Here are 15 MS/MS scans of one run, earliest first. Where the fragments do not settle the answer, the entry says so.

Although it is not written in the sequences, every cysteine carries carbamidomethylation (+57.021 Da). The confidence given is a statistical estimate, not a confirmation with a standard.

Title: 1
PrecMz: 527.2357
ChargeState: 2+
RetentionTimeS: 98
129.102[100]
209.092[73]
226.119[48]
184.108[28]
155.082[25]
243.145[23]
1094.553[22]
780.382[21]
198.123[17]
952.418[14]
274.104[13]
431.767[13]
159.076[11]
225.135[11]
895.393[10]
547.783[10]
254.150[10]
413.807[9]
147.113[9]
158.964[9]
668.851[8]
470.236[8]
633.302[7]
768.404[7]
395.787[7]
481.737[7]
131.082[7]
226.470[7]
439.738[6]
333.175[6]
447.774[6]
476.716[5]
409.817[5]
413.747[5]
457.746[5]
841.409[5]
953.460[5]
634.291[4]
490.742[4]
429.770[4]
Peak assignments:
y1-H2O 129.102
a2 131.082
y1 147.113
b2 159.076
b3 274.104
y3 333.175
y4 470.236
y8++ 476.716
y5 633.302
y7 895.393
y8 952.418
Matches:
* TGDFYHGEK | confident, 99%
Monoisotopic mass: 1052.4563 Da | Share of listed intensity explained: 32% | Order not shown by the fragments: G7-E8

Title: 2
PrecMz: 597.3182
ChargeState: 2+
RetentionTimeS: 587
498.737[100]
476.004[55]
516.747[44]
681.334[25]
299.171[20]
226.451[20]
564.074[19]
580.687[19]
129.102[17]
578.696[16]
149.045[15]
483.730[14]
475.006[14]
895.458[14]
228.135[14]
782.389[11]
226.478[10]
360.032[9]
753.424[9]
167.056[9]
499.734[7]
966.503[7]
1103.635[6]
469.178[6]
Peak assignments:
y1-H2O 129.102
b2 228.135
b3 299.171
y6 681.334
y8 895.458
y9 966.503
Matches:
* LNALTPGDHQK | fairly confident, 90%
Monoisotopic mass: 1192.6200 Da | Share of listed intensity explained: 20% | Order not shown by the fragments: L1-N2, L4-T5, P6-K11

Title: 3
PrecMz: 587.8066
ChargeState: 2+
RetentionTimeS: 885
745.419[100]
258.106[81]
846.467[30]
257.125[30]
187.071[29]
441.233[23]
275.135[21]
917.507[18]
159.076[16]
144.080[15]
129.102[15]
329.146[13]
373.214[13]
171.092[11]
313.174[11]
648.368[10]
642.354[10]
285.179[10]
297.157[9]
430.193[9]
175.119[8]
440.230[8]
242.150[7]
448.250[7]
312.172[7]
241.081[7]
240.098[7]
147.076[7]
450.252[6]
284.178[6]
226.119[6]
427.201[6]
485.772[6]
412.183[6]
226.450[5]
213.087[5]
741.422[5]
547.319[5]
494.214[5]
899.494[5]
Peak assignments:
a2 159.076
y1 175.119
b2 187.071
b3-H2O 240.098
b3 258.106
b4 329.146
y7++ 373.214
b5-H2O 412.183
b5 430.193
y4 448.250
y9-H2O++ 450.252
y10-H2O++ 485.772
y5 547.319
y6 648.368
y7 745.419
y8 846.467
y9-H2O 899.494
y9 917.507
Matches:
* DAAATPTVTATR | confident, 99%
Monoisotopic mass: 1173.5990 Da | Share of listed intensity explained: 62% | Order not shown by the fragments: D1-A2, T9-T11

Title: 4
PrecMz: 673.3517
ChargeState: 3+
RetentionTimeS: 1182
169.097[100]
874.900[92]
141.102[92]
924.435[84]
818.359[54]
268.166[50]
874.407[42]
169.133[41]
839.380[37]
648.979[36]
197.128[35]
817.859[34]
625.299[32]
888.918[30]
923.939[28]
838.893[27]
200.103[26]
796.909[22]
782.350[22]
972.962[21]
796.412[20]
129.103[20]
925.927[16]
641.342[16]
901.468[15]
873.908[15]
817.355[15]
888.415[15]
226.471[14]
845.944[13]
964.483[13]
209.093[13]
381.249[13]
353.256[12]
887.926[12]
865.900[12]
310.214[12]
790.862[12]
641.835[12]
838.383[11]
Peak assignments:
y1-H2O 129.103
b2 200.103
y16++ 796.412
y16++ isotope 796.909
y17++ 845.944
y18-NH3++ 901.468
b10-NH3 924.435
y9 964.483
Matches:
* AQQVATEAAALHTNAHVASK | tentative, 60%

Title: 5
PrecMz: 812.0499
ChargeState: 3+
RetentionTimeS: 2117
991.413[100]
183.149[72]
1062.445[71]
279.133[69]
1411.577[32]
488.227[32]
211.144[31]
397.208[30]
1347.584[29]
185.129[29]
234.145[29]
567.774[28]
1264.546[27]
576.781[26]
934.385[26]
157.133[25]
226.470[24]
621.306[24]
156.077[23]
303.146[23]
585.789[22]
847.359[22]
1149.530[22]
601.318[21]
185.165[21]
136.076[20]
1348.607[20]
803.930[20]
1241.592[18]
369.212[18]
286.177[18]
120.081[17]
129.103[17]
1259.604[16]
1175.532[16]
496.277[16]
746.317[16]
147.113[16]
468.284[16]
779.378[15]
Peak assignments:
immonium F 120.081
y1 156.077
a2 157.133
b2 185.129
b3 286.177
y2 303.146
b4-H2O 369.212
b5-H2O 468.284
y4 488.227
b6 601.318
y6 746.317
y7 847.359
y8 934.385
y9 991.413
y10 1062.445
y11 1175.532
b13-H2O 1241.592
b13 1259.604
Matches:
* IATTVDPNSSTTALAGSTEEGQFH | confident, 99%
Monoisotopic mass: 2433.1296 Da | Share of listed intensity explained: 45% | Order not shown by the fragments: I1-A2, T4-D6, P7-A13, G21-Q22

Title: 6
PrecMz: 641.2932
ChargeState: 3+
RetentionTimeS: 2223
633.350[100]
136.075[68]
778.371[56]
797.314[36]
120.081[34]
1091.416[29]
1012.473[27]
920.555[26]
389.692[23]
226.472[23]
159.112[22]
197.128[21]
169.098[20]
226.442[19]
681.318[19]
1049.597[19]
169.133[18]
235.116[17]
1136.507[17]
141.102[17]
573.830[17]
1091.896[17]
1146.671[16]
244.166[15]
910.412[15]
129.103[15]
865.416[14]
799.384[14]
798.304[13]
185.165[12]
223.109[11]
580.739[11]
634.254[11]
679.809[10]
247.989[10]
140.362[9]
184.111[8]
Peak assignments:
immonium F 120.081
immonium Y 136.075
y6++ 389.692
b5 634.254
y5 681.318
y6 778.371
b6 797.314
y7 865.416
b7 910.412
y8 1012.473
Matches:
* KNEDM[+15.9949]YLFSPYDVER | fairly confident, 90%
Monoisotopic mass: 1920.8564 Da | Share of listed intensity explained: 37% | Order not shown by the fragments: K1-M5, Y11-R15

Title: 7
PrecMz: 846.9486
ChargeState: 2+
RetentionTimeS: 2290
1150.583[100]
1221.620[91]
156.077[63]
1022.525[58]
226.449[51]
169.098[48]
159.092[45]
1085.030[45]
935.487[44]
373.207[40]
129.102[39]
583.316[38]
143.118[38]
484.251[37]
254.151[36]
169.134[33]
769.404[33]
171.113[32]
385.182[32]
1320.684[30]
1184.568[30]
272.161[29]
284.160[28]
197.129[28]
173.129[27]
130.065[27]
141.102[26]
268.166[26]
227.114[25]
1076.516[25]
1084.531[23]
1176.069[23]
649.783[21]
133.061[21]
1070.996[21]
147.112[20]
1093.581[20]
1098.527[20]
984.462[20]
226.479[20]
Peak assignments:
int SIA-H2O 254.151
int SIA 272.161
b3-H2O 284.160
b4 373.207
y9 935.487
y10 1022.525
y12 1150.583
y13 1221.620
y14 1320.684
Matches:
* TSIAVAGASGYAGGEILR | fairly confident, 90%
Monoisotopic mass: 1691.8842 Da | Share of listed intensity explained: 32% | Order not shown by the fragments: T1-A4, G7-A8, G10-R18

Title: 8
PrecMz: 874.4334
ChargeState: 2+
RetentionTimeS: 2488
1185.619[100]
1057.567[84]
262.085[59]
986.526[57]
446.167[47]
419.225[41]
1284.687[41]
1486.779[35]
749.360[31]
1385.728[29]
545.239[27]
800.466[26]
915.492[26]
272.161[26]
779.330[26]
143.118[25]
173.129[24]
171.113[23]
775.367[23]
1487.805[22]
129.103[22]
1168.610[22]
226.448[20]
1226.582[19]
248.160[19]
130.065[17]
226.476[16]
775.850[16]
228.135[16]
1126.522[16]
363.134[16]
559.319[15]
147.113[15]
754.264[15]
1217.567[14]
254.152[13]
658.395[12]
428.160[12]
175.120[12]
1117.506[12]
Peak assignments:
int AV-CO 143.118
int AV 171.113
y1 175.120
int VQ 228.135
b2 262.085
b3 363.134
b4-H2O 446.167
b5-H2O 545.239
y5 559.319
y6 658.395
y8 800.466
y9 915.492
y10 986.526
y11 1057.567
y12-NH3 1168.610
y12 1185.619
y13 1284.687
y14 1385.728
y15 1486.779
Matches:
* NM[+15.9949]TTVQAADAAVEAAIR | confident, 99%
Monoisotopic mass: 1746.8570 Da | Share of listed intensity explained: 62% | Order not shown by the fragments: N1-M2, E13-I16

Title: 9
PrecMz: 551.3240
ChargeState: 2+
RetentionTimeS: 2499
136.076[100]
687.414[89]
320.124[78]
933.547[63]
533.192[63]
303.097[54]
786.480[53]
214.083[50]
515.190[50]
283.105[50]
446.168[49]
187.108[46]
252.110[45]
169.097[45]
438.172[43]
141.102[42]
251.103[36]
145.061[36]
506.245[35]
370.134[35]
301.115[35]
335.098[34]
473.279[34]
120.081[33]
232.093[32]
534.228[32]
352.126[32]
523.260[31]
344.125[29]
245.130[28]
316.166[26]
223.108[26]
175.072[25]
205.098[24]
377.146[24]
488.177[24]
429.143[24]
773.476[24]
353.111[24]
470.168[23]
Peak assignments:
immonium F 120.081
a2 141.102
b2 169.097
b3 316.166
y4 473.279
y6 687.414
y7 786.480
y8 933.547
Matches:
* APFVTLLANR | fairly confident, 90%
Monoisotopic mass: 1100.6342 Da | Share of listed intensity explained: 24% | Order not shown by the fragments: A1-P2, T5-L6, L7-R10

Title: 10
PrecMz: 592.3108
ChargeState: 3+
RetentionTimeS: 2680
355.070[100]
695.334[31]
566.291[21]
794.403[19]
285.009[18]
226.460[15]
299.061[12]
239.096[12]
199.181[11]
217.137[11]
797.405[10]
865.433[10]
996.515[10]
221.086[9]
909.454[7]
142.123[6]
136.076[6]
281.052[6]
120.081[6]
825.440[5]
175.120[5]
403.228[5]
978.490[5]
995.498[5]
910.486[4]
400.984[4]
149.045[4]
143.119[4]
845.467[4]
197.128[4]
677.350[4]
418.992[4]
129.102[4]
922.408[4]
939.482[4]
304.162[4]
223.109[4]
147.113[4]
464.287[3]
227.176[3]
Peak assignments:
immonium Y 136.076
a2 143.119
y1 175.120
y2 304.162
y3 403.228
y4 566.291
y5 695.334
y6 794.403
b8 797.405
y7 865.433
b9 910.486
Matches:
* LGPTTTPELAVEYVER | confident, 99%
Monoisotopic mass: 1773.9149 Da | Share of listed intensity explained: 29% | Order not shown by the fragments: L1-E8

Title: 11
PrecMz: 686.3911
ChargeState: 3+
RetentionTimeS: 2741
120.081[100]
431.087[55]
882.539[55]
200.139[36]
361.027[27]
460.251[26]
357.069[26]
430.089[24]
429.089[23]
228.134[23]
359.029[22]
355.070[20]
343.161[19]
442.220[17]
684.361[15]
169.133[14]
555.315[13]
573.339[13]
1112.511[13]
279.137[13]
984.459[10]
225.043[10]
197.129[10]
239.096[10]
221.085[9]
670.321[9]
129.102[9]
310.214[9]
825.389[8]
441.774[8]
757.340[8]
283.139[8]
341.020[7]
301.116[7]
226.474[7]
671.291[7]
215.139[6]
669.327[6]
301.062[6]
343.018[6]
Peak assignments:
immonium F 120.081
int PVL 310.214
y8++ 441.774
y4 460.251
y5-H2O 555.315
y5 573.339
y8 882.539
Matches:
* VTDKPVTVSFTPVLIPTSR | tentative, 60%

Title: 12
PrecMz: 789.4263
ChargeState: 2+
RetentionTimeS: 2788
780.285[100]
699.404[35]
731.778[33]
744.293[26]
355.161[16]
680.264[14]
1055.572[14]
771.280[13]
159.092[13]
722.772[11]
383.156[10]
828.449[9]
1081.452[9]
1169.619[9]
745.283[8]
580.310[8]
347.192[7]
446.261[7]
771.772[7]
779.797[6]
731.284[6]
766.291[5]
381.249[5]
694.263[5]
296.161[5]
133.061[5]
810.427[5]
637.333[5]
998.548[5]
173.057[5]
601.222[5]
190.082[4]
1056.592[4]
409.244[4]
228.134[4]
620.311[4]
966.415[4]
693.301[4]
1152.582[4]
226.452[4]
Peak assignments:
int GGL 228.134
b3 296.161
y3 347.192
a4 381.249
b4 409.244
y4 446.261
b6 580.310
b7-NH3 620.311
b7 637.333
y7 699.404
y8 828.449
y10 998.548
y11 1055.572
y12-NH3 1152.582
y12 1169.619
Matches:
* [-17.0265]-QIALNGGLEPGVVAEK | confident, 99%
Monoisotopic mass: 1576.8461 Da | Share of listed intensity explained: 28% | Order not shown by the fragments: Q1-A3, P10-V12, A14-K16

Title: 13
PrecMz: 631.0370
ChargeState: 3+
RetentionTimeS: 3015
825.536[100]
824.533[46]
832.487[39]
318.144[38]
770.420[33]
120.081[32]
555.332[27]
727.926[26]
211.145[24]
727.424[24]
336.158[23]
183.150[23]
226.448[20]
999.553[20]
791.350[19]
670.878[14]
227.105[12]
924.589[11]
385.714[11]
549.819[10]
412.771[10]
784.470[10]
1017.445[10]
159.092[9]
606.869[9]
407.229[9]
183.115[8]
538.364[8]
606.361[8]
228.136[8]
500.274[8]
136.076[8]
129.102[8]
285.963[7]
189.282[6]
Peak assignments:
b3 228.136
y8++ 385.714
y10++ 500.274
y11++ 549.819
y16+++ 555.332
y12++ 606.361
y12++ isotope 606.869
y13++ 670.878
y14++ 727.424
y14++ isotope 727.926
y8 770.420
y16++ 832.487
y10 999.553
Matches:
* AGVPLIEIVTKPIEGAGAR | fairly confident, 90%
Monoisotopic mass: 1890.0938 Da | Share of listed intensity explained: 35% | Order not shown by the fragments: A1-V3, P4-L5, T10-K11, P12-R19

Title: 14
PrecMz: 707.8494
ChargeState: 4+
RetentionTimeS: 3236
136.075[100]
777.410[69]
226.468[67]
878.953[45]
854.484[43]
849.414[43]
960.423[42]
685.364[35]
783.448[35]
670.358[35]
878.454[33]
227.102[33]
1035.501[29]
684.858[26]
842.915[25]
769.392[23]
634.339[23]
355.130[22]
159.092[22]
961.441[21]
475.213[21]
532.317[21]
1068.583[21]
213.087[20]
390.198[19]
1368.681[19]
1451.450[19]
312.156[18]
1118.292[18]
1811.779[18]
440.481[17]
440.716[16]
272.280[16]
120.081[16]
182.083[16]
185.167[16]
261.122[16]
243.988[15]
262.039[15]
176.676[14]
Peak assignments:
immonium Y 136.075
int PD 213.087
int PDV 312.156
b4-H2O 355.130
y12++ 634.339
y6 670.358
y13++ 684.858
y13++ isotope 685.364
y15++ 777.410
y7 783.448
y16++ 842.915
y8 854.484
y17++ 878.454
y17++ isotope 878.953
b9 960.423
Matches:
* EDGALPDVYIAMGQTAENVALHTGISR | fairly confident, 90%
Monoisotopic mass: 2827.3811 Da | Share of listed intensity explained: 51% | Order not shown by the fragments: E1-Y9, G13-Q14, A16-V19, H22-R27

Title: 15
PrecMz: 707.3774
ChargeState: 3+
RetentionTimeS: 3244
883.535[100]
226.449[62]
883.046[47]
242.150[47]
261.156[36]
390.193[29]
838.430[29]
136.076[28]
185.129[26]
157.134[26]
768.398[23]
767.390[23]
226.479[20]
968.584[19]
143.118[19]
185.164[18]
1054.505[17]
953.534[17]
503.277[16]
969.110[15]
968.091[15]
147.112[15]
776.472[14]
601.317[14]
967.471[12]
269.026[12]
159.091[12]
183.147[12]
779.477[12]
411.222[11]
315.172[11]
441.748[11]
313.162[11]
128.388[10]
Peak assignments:
immonium Y 136.076
y1 147.112
y3 411.222
b6 601.317
y7 767.390
y8 838.430
b10 953.534
y9 967.471
y10 1054.505
Matches:
* TGSLELPLAALSEAGAEVYTK | fairly confident, 90%
Monoisotopic mass: 2119.1049 Da | Share of listed intensity explained: 21% | Order not shown by the fragments: T1-L6, P7-A10, G15-V18, Y19-T20

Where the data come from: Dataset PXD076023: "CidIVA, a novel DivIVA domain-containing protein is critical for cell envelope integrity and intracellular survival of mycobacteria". FLAG immunoprecipitation from cell lysates; reduction with TCEP, alkylation with iodoacetamide, trypsin digestion 16 h at 37 °C, C18 cleanup; LC-MS/MS on Orbitrap, Proteome Discoverer results. The sample: organism: Mycobacterium smegmatis; material: cell lysate immunoprecipitate; treatment: anti-FLAG pull-down; time: 12 h growth. The proteins underwent trypsin digestion. Spectra were recorded on orbitrap using HCD fragmentation.